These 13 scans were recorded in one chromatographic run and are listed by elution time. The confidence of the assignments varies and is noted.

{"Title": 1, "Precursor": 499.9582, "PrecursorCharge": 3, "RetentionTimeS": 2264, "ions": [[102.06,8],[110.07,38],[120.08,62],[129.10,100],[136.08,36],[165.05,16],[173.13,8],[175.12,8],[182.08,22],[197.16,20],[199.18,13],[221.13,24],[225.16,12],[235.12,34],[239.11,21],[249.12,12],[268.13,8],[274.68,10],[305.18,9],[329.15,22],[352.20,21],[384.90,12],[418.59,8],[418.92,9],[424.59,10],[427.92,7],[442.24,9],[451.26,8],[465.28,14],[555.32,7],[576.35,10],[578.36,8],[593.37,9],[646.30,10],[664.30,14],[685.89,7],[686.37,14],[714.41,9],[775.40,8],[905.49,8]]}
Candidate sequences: {"KLITHLKPHTFY": 0.90}
Calculated monoisotopic mass: 1496.8504 Da
Assigned peaks:
182.08 → y1 +Y
329.15 → y2 +F
664.30 → y5 +PHT
905.49 → y7 +LK
593.37 → b5
646.30 → y5-H2O
225.16 → b2-NH3
576.35 → b5-NH3
352.20 → int ITH
465.28 → int LITH
110.07 → imm(H)
120.08 → imm(F)
136.08 → imm(Y)

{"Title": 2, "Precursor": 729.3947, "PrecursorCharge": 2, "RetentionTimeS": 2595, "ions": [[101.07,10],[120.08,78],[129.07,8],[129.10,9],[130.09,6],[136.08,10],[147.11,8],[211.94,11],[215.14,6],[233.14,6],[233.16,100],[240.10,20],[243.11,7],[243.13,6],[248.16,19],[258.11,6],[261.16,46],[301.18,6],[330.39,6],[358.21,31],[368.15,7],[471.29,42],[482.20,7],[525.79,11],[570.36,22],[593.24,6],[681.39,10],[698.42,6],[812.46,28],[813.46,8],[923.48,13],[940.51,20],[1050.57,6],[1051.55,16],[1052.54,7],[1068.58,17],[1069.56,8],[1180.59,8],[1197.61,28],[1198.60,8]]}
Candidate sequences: {"FLEQQNQVLQT[-18.0106]K": 0.40}
Assigned peaks:
147.11 → y1 +K
358.21 → y3 +QT[-18.0106]
471.29 → y4 +L
570.36 → y5 +V
698.42 → y6 +Q
812.46 → y7 +N
940.51 → y8 +Q
1068.58 → y9 +Q
1197.61 → y10 +E
261.16 → b2 +FL
129.10 → y1-H2O
130.09 → y1-NH3
681.39 → y6-NH3
923.48 → y8-NH3
1050.57 → y9-H2O
1051.55 → y9-NH3
525.79 → y9-H2O++
1180.59 → y10-NH3
233.16 → a2
215.14 → int LE-CO
240.10 → int EQ-H2O
243.11 → int QN
243.13 → int LE
258.11 → int EQ
101.07 → imm(Q)
120.08 → imm(F)

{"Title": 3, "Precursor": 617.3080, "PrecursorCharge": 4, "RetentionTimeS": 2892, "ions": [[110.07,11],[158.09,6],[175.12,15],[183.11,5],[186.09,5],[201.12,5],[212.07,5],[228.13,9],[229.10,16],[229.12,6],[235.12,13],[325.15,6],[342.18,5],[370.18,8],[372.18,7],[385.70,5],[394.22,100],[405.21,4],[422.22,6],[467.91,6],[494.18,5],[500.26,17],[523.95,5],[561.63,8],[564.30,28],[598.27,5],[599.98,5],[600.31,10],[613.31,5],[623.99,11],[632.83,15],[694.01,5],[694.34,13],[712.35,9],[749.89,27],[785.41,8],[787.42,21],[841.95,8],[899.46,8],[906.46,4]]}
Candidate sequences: {"C[+39.9949]LLNNADLAPHHPKDPVEMRR": 0.70}
Assigned peaks:
175.12 → y1 +R
787.42 → y6
394.22 → y6++
564.30 → y9++ +PKD
632.83 → y10++ +H
422.22 → y10+++
467.91 → y11+++ +H
749.89 → y12++ +P
500.26 → y12+++
785.41 → y13++ +A
523.95 → y13+++
841.95 → y14++ +L
561.63 → y14+++
899.46 → y15++ +D
599.98 → y15+++
370.18 → b3 +C[+39.9949]LL
598.27 → b5 +NN
158.09 → y1-NH3
385.70 → y6-NH3++
229.10 → a2
342.18 → a3
186.09 → int NA
201.12 → int DL-CO
228.13 → int LN
229.12 → int DL
235.12 → int PH
372.18 → int PHH
712.35 → int PHHPKD
110.07 → imm(H)
600.31 → y15+++ M+1

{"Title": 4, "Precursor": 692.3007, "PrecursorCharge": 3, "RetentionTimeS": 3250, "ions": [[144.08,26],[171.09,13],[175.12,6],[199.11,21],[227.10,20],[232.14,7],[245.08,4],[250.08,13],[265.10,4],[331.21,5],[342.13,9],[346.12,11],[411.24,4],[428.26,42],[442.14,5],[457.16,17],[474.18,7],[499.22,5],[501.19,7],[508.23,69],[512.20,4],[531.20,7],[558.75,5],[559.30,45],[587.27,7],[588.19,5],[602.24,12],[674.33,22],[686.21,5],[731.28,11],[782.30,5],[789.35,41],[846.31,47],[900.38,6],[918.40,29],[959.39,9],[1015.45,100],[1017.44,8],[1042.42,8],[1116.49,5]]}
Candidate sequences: {"[+27.9949]-WMQGAEDLTPEDDMPVGR": 0.90}
Calculated monoisotopic mass: 2073.8772 Da
Assigned peaks:
175.12 → y1 +R
232.14 → y2 +G
428.26 → y4 +PV
559.30 → y5 +M
674.33 → y6 +D
789.35 → y7 +D
918.40 → y8 +E
1015.45 → y9 +P
508.23 → y9++
1116.49 → y10 +T
558.75 → y10++
346.12 → b2 +[+27.9949]-WM
474.18 → b3 +Q
531.20 → b4 +G
602.24 → b5 +A
731.28 → b6 +E
846.31 → b7 +D
959.39 → b8 +L
411.24 → y4-NH3
900.38 → y8-H2O
499.22 → y9-H2O++
457.16 → b3-NH3
1042.42 → b9-H2O
199.11 → int TP
227.10 → int PE
245.08 → int ED
342.13 → int PED

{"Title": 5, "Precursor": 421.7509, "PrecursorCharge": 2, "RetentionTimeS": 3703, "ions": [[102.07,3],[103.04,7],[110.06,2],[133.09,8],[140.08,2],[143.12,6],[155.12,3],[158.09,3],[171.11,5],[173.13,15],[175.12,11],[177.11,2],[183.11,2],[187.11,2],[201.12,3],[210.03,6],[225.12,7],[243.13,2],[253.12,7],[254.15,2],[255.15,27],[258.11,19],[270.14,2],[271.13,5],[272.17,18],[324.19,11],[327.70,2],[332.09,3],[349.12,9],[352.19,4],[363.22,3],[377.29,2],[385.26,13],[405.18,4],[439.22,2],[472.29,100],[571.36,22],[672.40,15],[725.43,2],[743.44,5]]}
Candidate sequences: {"RNVSLPR via the M+1 peak": 0.60, "RN[+0.9840]VSLPR": 0.25}
Deamidation and a 13C precursor both add about 1 Da.
Assigned peaks (top candidate):
175.12 → y1 +R
272.17 → y2 +P
385.26 → y3 +L
472.29 → y4 +S
571.36 → y5 +V
158.09 → y1-NH3
255.15 → y2-NH3
173.13 → int SL-CO
183.11 → int SL-H2O
187.11 → int VS
201.12 → int SL

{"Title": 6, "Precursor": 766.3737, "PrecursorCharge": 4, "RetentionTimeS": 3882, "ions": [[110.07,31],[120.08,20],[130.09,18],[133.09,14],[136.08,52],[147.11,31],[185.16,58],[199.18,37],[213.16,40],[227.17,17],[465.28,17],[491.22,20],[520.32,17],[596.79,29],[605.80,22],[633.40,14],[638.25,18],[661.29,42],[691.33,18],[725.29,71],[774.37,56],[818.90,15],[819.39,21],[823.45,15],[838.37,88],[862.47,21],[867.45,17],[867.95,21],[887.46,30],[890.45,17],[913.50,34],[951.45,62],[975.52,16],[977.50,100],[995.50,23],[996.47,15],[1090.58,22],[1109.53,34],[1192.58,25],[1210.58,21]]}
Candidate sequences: no reliable match

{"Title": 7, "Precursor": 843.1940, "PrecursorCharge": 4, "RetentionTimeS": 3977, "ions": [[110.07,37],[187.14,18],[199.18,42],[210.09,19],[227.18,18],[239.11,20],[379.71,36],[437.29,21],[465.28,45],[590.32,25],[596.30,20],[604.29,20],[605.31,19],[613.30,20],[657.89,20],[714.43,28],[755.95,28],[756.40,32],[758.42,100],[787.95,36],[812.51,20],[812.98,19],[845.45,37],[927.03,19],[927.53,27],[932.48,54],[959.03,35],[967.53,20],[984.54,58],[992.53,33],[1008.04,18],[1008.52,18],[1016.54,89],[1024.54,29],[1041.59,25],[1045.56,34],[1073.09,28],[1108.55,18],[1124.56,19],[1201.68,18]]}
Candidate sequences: {"IITHPNFNGNTLDNDIMLIKLFSPATLNSR": 0.40}
Assigned peaks:
590.32 → y5
758.42 → y7 +PA
379.71 → y7++
845.45 → y8 +S
992.53 → y9 +F
1024.54 → y18++
227.18 → b2 +II
465.28 → b4 +TH
1108.55 → b10
605.31 → b11++ +T
596.30 → b11-H2O++
1124.56 → b20-NH3++
199.18 → a2
437.29 → a4
110.07 → imm(H)

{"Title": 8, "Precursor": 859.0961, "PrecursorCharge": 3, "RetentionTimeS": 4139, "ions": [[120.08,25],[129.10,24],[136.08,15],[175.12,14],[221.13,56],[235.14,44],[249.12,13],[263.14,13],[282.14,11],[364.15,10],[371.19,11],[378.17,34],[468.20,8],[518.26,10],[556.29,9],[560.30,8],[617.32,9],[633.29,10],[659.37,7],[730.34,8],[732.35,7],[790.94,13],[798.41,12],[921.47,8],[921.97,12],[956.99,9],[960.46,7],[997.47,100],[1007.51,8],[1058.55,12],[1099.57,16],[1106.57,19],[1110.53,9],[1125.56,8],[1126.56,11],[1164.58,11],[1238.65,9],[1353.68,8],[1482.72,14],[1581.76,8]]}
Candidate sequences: {"TFDPTTAFVVE[+14.0157]DLKPNTEYAFR": 0.45}
Assigned peaks:
175.12 → y1 +R
556.29 → y4 +YAF
997.47 → y8
1125.56 → y9 +K
1238.65 → y10 +L
1353.68 → y11 +D
798.41 → y13++ +VE[+14.0157]
921.47 → y15++ +FV
956.99 → y16++ +A
1007.51 → y17++ +T
1106.57 → y19++ +PT
249.12 → b2 +TF
364.15 → b3 +D
221.13 → a2
371.19 → int PTTA
518.26 → int PTTAF
617.32 → int PTTAFV
120.08 → imm(F)
136.08 → imm(Y)
921.97 → y15++ M+1
1126.56 → y9 M+1

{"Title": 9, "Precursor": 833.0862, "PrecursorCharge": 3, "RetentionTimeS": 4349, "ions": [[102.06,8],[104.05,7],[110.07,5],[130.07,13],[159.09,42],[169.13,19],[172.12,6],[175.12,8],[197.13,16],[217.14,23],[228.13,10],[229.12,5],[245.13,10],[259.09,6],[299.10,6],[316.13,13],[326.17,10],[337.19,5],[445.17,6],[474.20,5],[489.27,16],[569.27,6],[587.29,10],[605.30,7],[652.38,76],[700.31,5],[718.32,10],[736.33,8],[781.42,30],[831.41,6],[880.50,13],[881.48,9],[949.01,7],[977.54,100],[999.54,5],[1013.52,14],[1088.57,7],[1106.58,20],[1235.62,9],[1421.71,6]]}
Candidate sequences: {"MLSATTMIVQWEEPVEPN[-17.0265]GLIR": 0.70}
Assigned peaks:
175.12 → y1 +R
652.38 → y6
781.42 → y7 +E
880.50 → y8 +V
977.54 → y9 +P
489.27 → y9++
1106.58 → y10 +E
1235.62 → y11 +E
1421.71 → y12 +W
245.13 → b2 +ML
605.30 → b6
736.33 → b7 +M
1088.57 → y10-H2O
587.29 → b6-H2O
718.32 → b7-H2O
831.41 → b8-H2O
217.14 → a2
169.13 → int PV-CO
197.13 → int PV
228.13 → int VQ
229.12 → int VE
259.09 → int EE
316.13 → int WE
326.17 → int EPV
445.17 → int WEE
102.06 → imm(E)
104.05 → imm(M)
159.09 → imm(W)

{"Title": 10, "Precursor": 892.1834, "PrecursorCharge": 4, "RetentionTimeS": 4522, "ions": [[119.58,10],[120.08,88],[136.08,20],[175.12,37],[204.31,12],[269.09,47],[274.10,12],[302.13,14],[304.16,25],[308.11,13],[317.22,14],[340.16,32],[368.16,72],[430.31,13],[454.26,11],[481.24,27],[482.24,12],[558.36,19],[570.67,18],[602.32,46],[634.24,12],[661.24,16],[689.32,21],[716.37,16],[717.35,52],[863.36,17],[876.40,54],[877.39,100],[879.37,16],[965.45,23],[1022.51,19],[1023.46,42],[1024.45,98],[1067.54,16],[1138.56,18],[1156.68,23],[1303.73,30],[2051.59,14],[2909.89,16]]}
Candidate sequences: {"EGFQGC[+57.0215]LASVDLNGRLPDLISDALFC[+57.0215]N[+0.9840]GQIER": 0.60, "EGFQGC[+57.0215]LASVDLN[+0.9840]GRLPDLISDALFC[+57.0215]NGQIER": 0.10, "EGFQGC[+57.0215]LASVDLNGRLPDLISDALFC[+57.0215]NGQIER via the M+1 peak": 0.05}
Assigned peaks (top candidate):
175.12 → y1 +R
304.16 → y2 +E
602.32 → y5 +GQI
717.35 → y6 +N[+0.9840]
877.39 → y7 +C[+57.0215]
1024.45 → y8 +F
876.40 → y15++
863.36 → b8
965.45 → b18++
661.24 → b6-H2O
274.10 → int SDA
302.13 → int SVD
308.11 → int FC[+57.0215]
120.08 → imm(F)

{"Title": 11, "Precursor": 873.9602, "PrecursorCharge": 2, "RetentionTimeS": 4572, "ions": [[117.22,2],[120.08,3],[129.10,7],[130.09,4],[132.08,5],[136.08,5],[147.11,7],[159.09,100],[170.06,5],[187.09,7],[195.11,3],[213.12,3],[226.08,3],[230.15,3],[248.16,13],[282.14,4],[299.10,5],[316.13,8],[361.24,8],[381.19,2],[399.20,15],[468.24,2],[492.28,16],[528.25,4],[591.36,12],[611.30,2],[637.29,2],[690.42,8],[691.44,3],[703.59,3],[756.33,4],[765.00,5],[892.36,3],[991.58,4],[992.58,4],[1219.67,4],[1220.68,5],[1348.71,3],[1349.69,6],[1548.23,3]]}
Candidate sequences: {"[+27.9949]-ALWENNSTIVVMLTK": 0.85}
Calculated monoisotopic mass: 1745.9022 Da
Assigned peaks:
147.11 → y1 +K
248.16 → y2 +T
361.24 → y3 +L
492.28 → y4 +M
591.36 → y5 +V
690.42 → y6 +V
991.58 → y9 +STI
1219.67 → y11 +NN
1348.71 → y12 +E
213.12 → b2 +[+27.9949]-AL
399.20 → b3 +W
528.25 → b4 +E
756.33 → b6 +NN
129.10 → y1-H2O
130.09 → y1-NH3
230.15 → y2-H2O
195.11 → b2-H2O
381.19 → b3-H2O
316.13 → int WE
159.09 → imm(W)
992.58 → y9 M+1
1220.68 → y11 M+1

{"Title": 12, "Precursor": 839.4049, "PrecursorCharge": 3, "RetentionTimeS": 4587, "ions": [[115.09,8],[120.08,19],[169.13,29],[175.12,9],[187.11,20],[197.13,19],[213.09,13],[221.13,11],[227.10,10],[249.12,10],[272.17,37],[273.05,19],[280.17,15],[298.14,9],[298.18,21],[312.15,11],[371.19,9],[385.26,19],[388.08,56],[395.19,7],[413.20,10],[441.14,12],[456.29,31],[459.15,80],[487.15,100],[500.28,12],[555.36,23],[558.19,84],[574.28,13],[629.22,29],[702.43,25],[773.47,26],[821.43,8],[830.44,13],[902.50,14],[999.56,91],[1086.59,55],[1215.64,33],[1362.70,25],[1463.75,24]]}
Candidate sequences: {"C[+39.9949]EDVAALDPVTFESPEAFVALPR": 0.75}
Assigned peaks:
175.12 → y1 +R
272.17 → y2 +P
385.26 → y3 +L
456.29 → y4 +A
555.36 → y5 +V
702.43 → y6 +F
773.47 → y7 +A
902.50 → y8 +E
999.56 → y9 +P
500.28 → y9++
1086.59 → y10 +S
1215.64 → y11 +E
1362.70 → y12 +F
1463.75 → y13 +T
830.44 → y15++ +PV
273.05 → b2 +C[+39.9949]E
388.08 → b3 +D
487.15 → b4 +V
558.19 → b5 +A
629.22 → b6 +A
821.43 → y15-H2O++
459.15 → a4
169.13 → int PV-CO
197.13 → int PV
213.09 → int DP
221.13 → int TF-CO
227.10 → int PE
249.12 → int TF
280.17 → int PVT-H2O
298.14 → int PEA
298.18 → int PVT
312.15 → int DPV
371.19 → int AALD
413.20 → int DPVT
574.28 → int PVTFE
120.08 → imm(F)

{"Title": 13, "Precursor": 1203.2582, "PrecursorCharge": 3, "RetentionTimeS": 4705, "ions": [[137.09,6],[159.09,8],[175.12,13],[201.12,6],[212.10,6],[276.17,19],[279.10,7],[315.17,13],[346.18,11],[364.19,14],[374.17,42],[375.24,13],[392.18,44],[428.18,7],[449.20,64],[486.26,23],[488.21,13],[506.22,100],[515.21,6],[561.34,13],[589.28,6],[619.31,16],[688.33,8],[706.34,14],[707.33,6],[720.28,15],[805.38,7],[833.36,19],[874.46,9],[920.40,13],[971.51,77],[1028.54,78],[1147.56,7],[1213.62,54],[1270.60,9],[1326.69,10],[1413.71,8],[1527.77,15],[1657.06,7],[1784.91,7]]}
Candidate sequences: {"[+27.9949]-YSIGGLSPNSEYEIWVSAVNSIGQGPPSESVVTR": 0.90}
Calculated monoisotopic mass: 3606.7478 Da
Assigned peaks:
175.12 → y1 +R
276.17 → y2 +T
375.24 → y3 +V
561.34 → y5 +SV
874.46 → y8 +PSE
971.51 → y9 +P
486.26 → y9++
1028.54 → y10 +G
1213.62 → y12 +GQ
1326.69 → y13 +I
1527.77 → y15 +NS
1784.91 → y18 +SAV
279.10 → b2 +[+27.9949]-YS
392.18 → b3 +I
449.20 → b4 +G
506.22 → b5 +G
619.31 → b6 +L
706.34 → b7 +S
374.17 → b3-H2O
488.21 → b5-H2O
688.33 → b7-H2O
364.19 → a3
201.12 → int SI
212.10 → int PN
315.17 → int NSI
428.18 → int PNSE
720.28 → int PNSEYE
159.09 → imm(W)

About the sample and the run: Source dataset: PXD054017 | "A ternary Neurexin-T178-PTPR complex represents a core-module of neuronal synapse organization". Species in the dataset: Mus musculus and Rattus norvegicus. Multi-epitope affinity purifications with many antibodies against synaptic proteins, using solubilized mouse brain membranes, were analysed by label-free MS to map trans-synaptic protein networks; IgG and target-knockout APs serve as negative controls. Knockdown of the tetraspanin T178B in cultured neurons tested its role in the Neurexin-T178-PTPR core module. The proteins were cleaved with trypsin.